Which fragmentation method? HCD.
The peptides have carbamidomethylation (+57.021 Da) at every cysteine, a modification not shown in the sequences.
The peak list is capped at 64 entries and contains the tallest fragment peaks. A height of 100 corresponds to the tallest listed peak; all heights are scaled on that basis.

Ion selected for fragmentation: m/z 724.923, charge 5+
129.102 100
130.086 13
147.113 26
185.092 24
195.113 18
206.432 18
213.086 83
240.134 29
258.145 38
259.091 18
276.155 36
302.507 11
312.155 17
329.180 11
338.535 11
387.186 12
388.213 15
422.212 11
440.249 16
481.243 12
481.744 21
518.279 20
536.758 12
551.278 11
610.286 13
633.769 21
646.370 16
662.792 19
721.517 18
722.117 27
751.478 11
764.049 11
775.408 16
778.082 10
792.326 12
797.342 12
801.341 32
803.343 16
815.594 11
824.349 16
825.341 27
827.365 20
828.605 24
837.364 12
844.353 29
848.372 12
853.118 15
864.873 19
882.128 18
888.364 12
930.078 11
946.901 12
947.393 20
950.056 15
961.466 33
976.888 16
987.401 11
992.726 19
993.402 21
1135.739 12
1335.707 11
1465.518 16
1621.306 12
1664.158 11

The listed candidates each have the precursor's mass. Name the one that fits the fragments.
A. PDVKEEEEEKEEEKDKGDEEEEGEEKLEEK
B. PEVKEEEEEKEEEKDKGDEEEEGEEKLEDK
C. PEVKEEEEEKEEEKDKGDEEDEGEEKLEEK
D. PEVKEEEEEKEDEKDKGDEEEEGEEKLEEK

A.

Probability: 99%
Fragment annotation:
y1-H2O	129.102
y1-NH3	130.086
y1	147.113
a2	185.092
b2	213.086
y2-H2O	258.145
internal EE	259.091
y2	276.155
b3	312.155
y3-H2O	387.186
y6^2+	388.213
b4	440.249
y8^2+	481.243
y4	518.279
y9-H2O^2+	536.758
b5-H2O	551.278
y10^2+	610.286
y5	646.370
b11-H2O^2+	662.792
p-NH3^5+	721.517
y6	775.408
b13-NH3^2+	792.326
b20^3+	801.341
y20^3+	803.343
y14^2+	825.341
b7	827.365
b21^3+	844.353
b14^2+	864.873
y16^2+	946.901
y8	961.466